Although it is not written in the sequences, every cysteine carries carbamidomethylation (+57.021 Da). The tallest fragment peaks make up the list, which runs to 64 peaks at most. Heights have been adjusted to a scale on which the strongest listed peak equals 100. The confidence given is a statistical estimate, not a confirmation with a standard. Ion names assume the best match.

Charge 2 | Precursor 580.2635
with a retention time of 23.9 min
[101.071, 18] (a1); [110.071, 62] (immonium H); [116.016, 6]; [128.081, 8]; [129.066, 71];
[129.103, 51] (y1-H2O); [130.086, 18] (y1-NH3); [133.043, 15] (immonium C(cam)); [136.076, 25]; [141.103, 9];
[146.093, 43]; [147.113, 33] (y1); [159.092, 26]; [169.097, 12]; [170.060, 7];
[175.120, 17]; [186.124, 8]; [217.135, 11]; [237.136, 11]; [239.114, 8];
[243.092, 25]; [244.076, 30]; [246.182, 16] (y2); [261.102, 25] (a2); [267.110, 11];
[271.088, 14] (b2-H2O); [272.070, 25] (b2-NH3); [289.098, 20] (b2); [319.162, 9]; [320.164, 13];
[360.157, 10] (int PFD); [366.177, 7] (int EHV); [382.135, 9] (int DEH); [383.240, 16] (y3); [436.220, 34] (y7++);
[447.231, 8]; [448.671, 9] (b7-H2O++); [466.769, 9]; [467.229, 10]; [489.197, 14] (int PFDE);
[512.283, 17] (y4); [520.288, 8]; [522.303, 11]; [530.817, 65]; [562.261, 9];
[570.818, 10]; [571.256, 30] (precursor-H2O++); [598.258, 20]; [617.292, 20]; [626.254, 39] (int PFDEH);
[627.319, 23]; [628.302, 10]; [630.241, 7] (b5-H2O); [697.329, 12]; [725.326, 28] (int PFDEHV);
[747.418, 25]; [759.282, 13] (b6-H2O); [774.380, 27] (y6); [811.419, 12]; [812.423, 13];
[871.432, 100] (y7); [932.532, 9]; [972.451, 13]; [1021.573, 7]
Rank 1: QCPFDEHVK - very high
Calculated monoisotopic mass: 1158.5128 Da
Mass error: -0.3 ppm
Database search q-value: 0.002
Source protein: Albumin (ALB, P02769)
Residues: 57-65
Species: Bos taurus

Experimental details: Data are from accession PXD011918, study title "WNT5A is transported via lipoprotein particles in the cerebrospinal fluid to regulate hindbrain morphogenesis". organism=Rattus norvegicus. On-bead trypsin digestion of pull-downs, nanoLC (C18, 1 or 2 h gradient) on Orbitrap Elite, HCD top10 data-dependent acquisition, label-free quantification. Digestion enzyme: trypsin. Measured on LTQ Orbitrap Elite.